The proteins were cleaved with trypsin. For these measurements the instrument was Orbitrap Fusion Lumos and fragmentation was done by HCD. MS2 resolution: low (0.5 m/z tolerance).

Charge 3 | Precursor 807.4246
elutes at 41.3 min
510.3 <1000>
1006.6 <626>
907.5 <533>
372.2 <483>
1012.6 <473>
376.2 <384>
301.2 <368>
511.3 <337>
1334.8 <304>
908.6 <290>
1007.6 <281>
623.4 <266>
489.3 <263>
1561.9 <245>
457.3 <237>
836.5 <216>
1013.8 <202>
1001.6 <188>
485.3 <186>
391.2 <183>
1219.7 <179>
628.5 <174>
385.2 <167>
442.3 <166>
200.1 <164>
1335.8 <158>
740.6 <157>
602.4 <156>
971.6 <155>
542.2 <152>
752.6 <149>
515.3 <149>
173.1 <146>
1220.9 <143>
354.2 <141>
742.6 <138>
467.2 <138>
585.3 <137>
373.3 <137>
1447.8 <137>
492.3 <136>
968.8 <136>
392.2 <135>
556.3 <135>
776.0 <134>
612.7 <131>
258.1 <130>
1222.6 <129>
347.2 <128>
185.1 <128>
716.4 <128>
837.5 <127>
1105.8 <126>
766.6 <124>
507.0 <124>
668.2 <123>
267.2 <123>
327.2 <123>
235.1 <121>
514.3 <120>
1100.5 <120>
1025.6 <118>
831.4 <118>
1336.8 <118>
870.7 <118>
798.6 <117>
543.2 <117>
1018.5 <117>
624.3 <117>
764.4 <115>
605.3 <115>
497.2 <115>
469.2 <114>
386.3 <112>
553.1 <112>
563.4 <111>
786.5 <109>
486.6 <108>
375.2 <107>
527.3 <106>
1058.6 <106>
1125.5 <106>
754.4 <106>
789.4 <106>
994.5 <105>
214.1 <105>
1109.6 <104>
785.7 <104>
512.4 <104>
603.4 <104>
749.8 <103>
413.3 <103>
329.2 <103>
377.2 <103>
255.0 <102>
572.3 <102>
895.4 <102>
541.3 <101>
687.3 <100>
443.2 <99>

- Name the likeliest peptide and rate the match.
  TAQAIGSMVNIDNVVANVLPHEK (prob. 99%)

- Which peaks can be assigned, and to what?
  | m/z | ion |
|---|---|
| 173.1 | b2 |
| 301.2 | b3 |
| 354.2 | b4-H2O |
| 372.2 | b4 |
| 373.3 | b4 13C |
| 413.3 | y3 |
| 457.3 | a5 |
| 485.3 | b5 |
| 492.3 | y4-H2O |
| 510.3 | y4 |
| 511.3 | y4 13C |
| 514.3 | a6 |
| 542.2 | b6 |
| 623.4 | y5 |
| 624.3 | y5 13C |
| 668.2 | y12 2+ |
| 836.5 | y7 |
| 837.5 | y7 13C |
| 907.5 | y8 |
| 908.6 | y8 13C |
| 968.8 | y18 2+ |
| 1006.6 | y9 |
| 1007.6 | y9 13C |
| 1105.8 | y10 |
| 1219.7 | y11 |
| 1220.9 | y11 13C |
| 1334.8 | y12 |
| 1335.8 | y12 13C |
| 1447.8 | y13 |
| 1561.9 | y14 |

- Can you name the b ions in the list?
  b2, b3, b4, b5 and b6.

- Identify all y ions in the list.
  y3, y4, y5, y7, y8, y9, y10, y11, y12, y13, y14 and y18.

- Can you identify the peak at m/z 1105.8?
  m/z 1105.8 is labelled y10, which refers to the last 10 residues (VVANVLPHEK), charge 1+.